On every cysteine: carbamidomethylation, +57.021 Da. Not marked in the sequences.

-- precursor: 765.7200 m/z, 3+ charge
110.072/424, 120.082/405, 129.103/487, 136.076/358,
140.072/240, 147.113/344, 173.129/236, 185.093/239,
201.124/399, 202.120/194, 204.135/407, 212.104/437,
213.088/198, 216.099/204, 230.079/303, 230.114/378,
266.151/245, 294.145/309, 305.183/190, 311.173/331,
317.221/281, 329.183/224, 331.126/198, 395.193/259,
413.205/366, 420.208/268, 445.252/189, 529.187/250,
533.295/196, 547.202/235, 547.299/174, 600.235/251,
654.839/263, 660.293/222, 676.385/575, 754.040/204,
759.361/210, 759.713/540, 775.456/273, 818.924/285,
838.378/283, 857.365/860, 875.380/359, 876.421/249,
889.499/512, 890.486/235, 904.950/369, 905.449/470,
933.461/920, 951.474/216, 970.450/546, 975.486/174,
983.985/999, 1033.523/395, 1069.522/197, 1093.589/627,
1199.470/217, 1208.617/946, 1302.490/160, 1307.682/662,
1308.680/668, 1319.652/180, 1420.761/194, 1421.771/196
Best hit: QTVTGGDSEIVDGFNVCQKLK (prob. 0.99)
Modified residues: only the fixed ones
Chemical formula: C97H159N27O35S
Theoretical neutral mass: 2294.1213 Da
Precursor error: +7.4 ppm
Matched intensity: 70%
Bonds covered: 13 of 20
Species: Homo sapiens
Order not shown by the fragments: Q1-T2, G6-D7, S8-E9, G13-F14, C17-L20
Labelled peaks: {"y_1": 147.113, "y_5": 676.385, "y_6": 775.456, "y_7": 889.499, "y_7^2+": 445.252, "y_9": 1093.589, "y_9^2+": 547.299, "y_10": 1208.617, "y_11": 1307.682, "y_12": 1420.761, "y_14^2+": 818.924, "y_16^2+": 904.950, "y_17^2+": 933.461, "y_18^2+": 983.985, "y_19^2+": 1033.523, "b_2": 230.114, "b_3": 329.183, "b_9": 875.380, "y_1-H2O": 129.103, "b_2-H2O": 212.104, "b_2-NH3": 213.088, "b_3-H2O": 311.173, "b_4-NH3": 413.205, "b_9-H2O": 857.365, "b_10-H2O": 970.450, "b_11-H2O": 1069.522, "a_2": 202.120, "parent-H2O^3+": 759.713, "int TV-CO": 173.129, "int TV": 201.124, "int TGG": 216.099, "int GGD": 230.079, "int TGGD": 331.126, "imm(F)": 120.082, "y_16^2+ 13C": 905.449, "y_11 13C": 1308.680, "y_12 13C": 1421.771}

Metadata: Sample from Homo sapiens. For digestion, trypsin was used. Fragmented by HCD.